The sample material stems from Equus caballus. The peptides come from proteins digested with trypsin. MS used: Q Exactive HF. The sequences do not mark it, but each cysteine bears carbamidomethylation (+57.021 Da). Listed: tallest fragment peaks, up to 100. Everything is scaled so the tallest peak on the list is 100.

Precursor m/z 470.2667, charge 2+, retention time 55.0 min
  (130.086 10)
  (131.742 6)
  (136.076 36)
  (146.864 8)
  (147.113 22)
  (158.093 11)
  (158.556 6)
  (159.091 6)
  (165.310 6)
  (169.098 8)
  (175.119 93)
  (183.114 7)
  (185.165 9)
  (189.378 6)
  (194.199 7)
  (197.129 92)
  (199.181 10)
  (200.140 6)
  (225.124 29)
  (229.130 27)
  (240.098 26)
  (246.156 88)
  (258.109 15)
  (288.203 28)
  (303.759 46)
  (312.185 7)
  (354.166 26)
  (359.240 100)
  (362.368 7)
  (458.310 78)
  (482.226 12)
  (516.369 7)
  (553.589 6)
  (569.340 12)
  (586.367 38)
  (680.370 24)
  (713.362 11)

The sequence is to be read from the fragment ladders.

For precursor m/z 470.2667 and charge 2+: neutral mass 938.519 Da.

y ladder, read from the C-terminal end, beginning with water plus a proton (19.018):
y1 175.119: +156.101 = R
y2 246.156: +71.037 = A
y3 359.240: +113.084 = L/I
y4 458.310: +99.070 = V
y5 586.367: +128.057 = Q
What remains between the final y ion and the whole peptide (MH+)? 353.16 = a gap that this step does not resolve

b fragments, read from the N-terminus, starting with one proton (1.007):
b? 225.124: +224.117 = a gap that this step does not resolve
b? 354.166: +129.042 = E
b? 482.226: +128.060 = Q

Reading, N- to C-terminus: (224.117 Da)EQVLAR (unresolved stretches are given as masses). I and L are not distinguished.

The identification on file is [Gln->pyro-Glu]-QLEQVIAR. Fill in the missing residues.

224.117: [Gln->pyro-Glu]-QL, 224.116 by calculation
Peptide mass: 938.519 Da (calculated).

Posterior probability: 0.99
Fragment ions:
158.093,y1-NH3
175.119,y1
197.129,a2
225.124,b2
229.130,y2-NH3
240.098,internal EQ-H2O
246.156,y2
258.109,internal EQ
354.166,b3
359.240,y3
458.310,y4
482.226,b4
569.340,y5-NH3
586.367,y5